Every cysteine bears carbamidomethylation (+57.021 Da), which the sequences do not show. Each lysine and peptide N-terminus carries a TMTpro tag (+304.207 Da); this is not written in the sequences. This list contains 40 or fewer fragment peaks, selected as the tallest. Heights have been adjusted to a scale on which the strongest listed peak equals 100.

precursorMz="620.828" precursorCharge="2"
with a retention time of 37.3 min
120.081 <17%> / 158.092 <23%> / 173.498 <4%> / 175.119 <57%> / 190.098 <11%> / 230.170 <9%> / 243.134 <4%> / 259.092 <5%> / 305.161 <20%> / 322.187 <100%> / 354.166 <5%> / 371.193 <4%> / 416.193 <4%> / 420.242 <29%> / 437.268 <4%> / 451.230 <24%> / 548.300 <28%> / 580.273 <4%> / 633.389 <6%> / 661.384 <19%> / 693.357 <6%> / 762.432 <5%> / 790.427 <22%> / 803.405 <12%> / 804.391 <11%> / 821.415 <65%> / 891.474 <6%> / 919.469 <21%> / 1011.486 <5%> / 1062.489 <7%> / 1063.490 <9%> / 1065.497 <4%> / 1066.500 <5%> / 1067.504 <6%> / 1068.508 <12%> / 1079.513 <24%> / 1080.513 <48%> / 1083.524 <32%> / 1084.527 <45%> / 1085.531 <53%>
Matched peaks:
ion	m/z
y1	175.12
y2	322.19
y3	451.23
y4	580.27
y5	693.36
y6	821.42
b1	420.24
b2	548.30
b3	661.38
b4	790.43
b5	919.47
y1-NH3	158.09
y2-NH3	305.16
y6-H2O	803.41
y6-NH3	804.39
a3	633.39
a4	762.43
a5	891.47
int. LE	243.13
int. EE	259.09
int. QLE	371.19
F immonium	120.08
Candidate: DQLEEFR [99%]
Elemental formula: C48[13C]7H86N12[15N]2O18; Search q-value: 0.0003; Species: Rattus norvegicus; Precursor neutral mass: 1239.641 Da

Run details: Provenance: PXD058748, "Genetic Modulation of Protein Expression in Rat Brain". Taxon: Rattus norvegicus. Sample conditions: material: whole brain. The proteins had been digested by trypsin. Note that the data were acquired on Orbitrap Fusion with HCD fragmentation.